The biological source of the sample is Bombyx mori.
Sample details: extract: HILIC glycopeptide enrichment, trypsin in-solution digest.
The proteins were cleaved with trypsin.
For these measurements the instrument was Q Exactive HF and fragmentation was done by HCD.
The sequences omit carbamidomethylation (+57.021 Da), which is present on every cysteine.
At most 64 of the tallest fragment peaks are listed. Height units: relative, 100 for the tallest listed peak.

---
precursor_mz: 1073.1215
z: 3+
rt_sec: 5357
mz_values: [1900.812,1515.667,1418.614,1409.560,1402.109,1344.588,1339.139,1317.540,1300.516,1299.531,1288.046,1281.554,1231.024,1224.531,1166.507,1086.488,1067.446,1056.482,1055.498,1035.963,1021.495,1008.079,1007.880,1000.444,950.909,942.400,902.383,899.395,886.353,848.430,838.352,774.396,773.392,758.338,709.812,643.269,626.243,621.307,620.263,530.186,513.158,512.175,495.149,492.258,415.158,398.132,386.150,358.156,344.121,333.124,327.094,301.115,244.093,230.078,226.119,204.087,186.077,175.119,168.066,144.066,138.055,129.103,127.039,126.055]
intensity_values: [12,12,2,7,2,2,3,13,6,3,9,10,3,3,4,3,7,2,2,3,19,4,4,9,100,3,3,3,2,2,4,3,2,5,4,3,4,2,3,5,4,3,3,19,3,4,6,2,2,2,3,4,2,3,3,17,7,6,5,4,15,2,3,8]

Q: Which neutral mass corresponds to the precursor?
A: 3216.343 Da [(m/z − 1.00728) × 3].

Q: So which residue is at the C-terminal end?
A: R = arginine.

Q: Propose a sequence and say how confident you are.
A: DNGGADINECTAVPGACPHGSCENLEPGYR 0.99

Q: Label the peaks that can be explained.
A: [(175.119, "y1"), (226.119, "PGA internal"), (230.078, "b2"), (244.093, "NE internal"), (301.115, "GGAD internal"), (327.094, "b4-NH3"), (333.124, "CTA internal"), (344.121, "b4"), (386.150, "PGAC internal"), (398.132, "b5-NH3"), (415.158, "b5"), (492.258, "y4"), (512.175, "b6-H2O"), (513.158, "b6-NH3"), (530.186, "b6"), (620.263, "PGACPH internal"), (621.307, "y5"), (626.243, "b7-NH3"), (643.269, "b7"), (709.812, "y12²⁺"), (758.338, "y13²⁺"), (838.352, "y14²⁺"), (848.430, "y7"), (886.353, "b9"), (902.383, "y16²⁺"), (942.400, "y17-NH3²⁺"), (950.909, "y17²⁺"), (1000.444, "y18²⁺"), (1035.963, "y19²⁺"), (1067.446, "parent-NH3³⁺"), (1086.488, "y20²⁺"), (1166.507, "y21²⁺"), (1224.531, "y10"), (1231.024, "y22²⁺"), (1281.554, "y11"), (1288.046, "y23²⁺"), (1299.531, "b13-H2O"), (1300.516, "b13-NH3"), (1317.540, "b13"), (1344.588, "y24²⁺"), (1402.109, "y25²⁺"), (1418.614, "y12"), (1515.667, "y13"), (1900.812, "y17")]

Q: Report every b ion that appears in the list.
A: b2, b4, b5, b6, b7, b9 and b13.

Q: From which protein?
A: Fibrillin-2-like (A0A8R2M7C5), residues 765 to 794 (shared; other genes: 1).

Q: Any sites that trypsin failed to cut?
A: Zero.